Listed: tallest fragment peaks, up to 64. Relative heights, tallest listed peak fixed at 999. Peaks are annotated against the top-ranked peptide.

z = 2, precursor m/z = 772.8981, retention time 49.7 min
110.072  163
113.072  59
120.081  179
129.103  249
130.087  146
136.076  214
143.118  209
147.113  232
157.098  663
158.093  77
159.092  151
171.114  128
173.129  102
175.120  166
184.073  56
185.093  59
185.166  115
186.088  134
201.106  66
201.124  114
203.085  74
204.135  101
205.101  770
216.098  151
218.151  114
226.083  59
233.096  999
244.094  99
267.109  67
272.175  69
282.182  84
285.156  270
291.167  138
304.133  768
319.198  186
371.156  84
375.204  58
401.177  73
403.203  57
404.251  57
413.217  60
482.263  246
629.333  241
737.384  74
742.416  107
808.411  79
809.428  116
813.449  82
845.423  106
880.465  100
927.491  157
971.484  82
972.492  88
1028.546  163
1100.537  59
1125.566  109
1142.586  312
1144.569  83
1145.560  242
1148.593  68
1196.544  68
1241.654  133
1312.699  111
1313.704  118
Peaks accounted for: 147.113: y1 +K, 218.151: y2 +A, 319.198: y3 +T, 482.263: y4 +Y, 629.333: y5 +F, 742.416: y6 +L, 813.449: y7 +A, 927.491: y8 +N, 1028.546: y9 +T, 1142.586: y10 +N, 1241.654: y11 +V, 1312.699: y12 +A, 233.096: b2 +TM, 304.133: b3 +A, 403.203: b4 +V, 129.103: y1-H2O, 130.087: y1-NH3, 201.124: y2-NH3, 1125.566: y10-NH3, 205.101: a2, 143.118: int. AV-CO, 158.093: int. NA-CO, 171.114: int. AV, 186.088: int. NA, 203.085: int. MA, 216.098: int. NT, 285.156: int. AVN, 401.177: int. NTNA, 120.081: imm(F), 136.076: imm(Y), 1313.704: y12 13C
Sequences that fit:
1) TMAVNTNALFYTAK [high]
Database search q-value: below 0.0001
Precursor neutral mass: 1543.782 Da

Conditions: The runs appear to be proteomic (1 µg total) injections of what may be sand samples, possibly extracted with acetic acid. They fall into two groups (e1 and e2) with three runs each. Digested with trypsin. Fragment ions were generated by HCD.